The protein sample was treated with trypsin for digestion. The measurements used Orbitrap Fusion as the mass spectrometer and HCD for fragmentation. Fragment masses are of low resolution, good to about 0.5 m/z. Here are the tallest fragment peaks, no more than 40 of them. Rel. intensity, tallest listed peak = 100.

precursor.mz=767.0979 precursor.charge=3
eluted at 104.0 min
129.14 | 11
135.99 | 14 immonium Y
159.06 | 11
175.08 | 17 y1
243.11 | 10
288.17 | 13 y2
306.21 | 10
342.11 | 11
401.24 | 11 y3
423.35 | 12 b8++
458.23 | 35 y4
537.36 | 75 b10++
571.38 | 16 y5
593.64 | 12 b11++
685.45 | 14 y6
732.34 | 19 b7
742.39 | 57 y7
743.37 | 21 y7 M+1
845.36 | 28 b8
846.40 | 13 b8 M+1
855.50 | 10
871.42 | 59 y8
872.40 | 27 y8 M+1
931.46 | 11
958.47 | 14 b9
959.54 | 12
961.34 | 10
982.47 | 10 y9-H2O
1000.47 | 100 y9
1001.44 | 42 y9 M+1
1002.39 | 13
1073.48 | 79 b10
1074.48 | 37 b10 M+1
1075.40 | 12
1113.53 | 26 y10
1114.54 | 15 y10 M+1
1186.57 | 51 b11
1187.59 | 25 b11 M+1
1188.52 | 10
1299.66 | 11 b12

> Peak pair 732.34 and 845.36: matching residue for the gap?
The spacing comes out at 113.02. That corresponds to leucine or isoleucine (L/I), residue mass 113.08.

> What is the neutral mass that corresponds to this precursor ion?
Applying (m/z − 1.00728) × 3 yields 2298.272 Da.

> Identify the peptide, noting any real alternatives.
YGNRGLALLDLIEEGNLGLIR
Confidence in the match: 99%